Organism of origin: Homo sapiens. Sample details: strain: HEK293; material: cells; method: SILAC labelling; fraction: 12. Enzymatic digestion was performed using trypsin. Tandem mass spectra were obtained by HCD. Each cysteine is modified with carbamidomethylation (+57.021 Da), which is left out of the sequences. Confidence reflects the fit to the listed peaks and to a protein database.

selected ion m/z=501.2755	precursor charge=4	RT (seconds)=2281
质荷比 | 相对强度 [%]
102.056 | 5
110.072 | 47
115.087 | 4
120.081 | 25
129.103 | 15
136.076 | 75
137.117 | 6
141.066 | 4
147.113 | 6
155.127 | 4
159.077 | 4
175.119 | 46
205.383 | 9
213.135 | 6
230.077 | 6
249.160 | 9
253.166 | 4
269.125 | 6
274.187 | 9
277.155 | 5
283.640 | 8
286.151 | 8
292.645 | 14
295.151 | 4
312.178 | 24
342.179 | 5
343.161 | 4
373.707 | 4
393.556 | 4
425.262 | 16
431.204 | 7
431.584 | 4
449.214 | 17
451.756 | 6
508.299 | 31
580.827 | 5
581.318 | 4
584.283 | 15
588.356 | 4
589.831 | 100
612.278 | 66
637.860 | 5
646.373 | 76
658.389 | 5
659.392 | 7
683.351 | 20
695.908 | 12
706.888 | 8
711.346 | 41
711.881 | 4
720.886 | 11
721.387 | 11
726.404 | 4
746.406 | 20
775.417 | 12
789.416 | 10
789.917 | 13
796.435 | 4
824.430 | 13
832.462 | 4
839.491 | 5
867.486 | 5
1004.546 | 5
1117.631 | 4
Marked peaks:
mz,ion
589.831,y9 2+
646.373,y10 2+
136.076,immonium Y
612.278,b4
110.072,immonium H
175.119,y1
711.346,b5
508.299,y8 2+
312.178,y2
683.351,a5
746.406,y6
449.214,b3
425.262,y3
584.283,a4
789.917,b12 2+ iso1
824.430,b6
695.908,y11 2+
721.387,b11 2+ iso1
720.886,b11 2+
789.416,b12 2+
249.160,int(LY-CO)
286.151,b2
431.204,b3-H2O
451.756,y7 2+
213.135,y3 2+
269.125,b2-NH3
102.056,a1
277.155,int(LY)
637.860,y10-NH3 2+
580.827,y9-H2O 2+
581.318,y9-NH3 2+
711.881,b11-H2O 2+
796.435,a6
393.556,y9 3+
295.151,y2-NH3
373.707,y6 2+
Candidate: ERYYVLYIRPSHIHR
Probability: 99%
PTMs: none; Precursor error: +1.6 ppm; Bond coverage: 12 of 14; Organism: Homo sapiens; Order not shown by the fragments: E1-R2, P10-S11